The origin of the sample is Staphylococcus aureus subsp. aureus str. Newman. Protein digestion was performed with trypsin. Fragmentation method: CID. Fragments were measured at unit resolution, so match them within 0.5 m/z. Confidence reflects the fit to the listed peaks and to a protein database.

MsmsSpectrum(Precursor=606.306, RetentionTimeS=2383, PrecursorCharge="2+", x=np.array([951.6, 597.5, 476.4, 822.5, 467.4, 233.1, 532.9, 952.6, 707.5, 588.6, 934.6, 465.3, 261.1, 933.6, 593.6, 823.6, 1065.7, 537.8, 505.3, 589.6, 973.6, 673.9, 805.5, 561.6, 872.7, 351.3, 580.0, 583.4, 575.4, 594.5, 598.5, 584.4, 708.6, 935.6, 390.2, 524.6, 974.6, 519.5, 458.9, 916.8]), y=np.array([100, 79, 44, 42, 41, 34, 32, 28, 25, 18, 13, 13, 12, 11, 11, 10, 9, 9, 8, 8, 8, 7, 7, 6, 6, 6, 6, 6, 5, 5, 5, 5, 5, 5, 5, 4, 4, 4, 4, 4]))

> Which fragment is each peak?
* 351.3 = y3 +GFK
* 465.3 = y4 +N
* 593.6 = y5 +K
* 707.5 = y6 +N
* 822.5 = y7 +D
* 951.6 = y8 +E
* 476.4 = y8^2
* 532.9 = y9^2 +I
* 261.1 = b2 +FI
* 390.2 = b3 +E
* 505.3 = b4 +D
* 1065.7 = b9
* 575.4 = y5-H2O
* 805.5 = y7-NH3
* 933.6 = y8-H2O
* 934.6 = y8-NH3
* 467.4 = y8-H2O^2
* 233.1 = a2
* 597.5 = parent-H2O^2
* 594.5 = y5 M+1
* 708.6 = y6 M+1
* 823.6 = y7 M+1
* 935.6 = y8-NH3 M+1
* 952.6 = y8 M+1

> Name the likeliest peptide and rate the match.
FIEDNKNGFK
Estimated confidence: very strong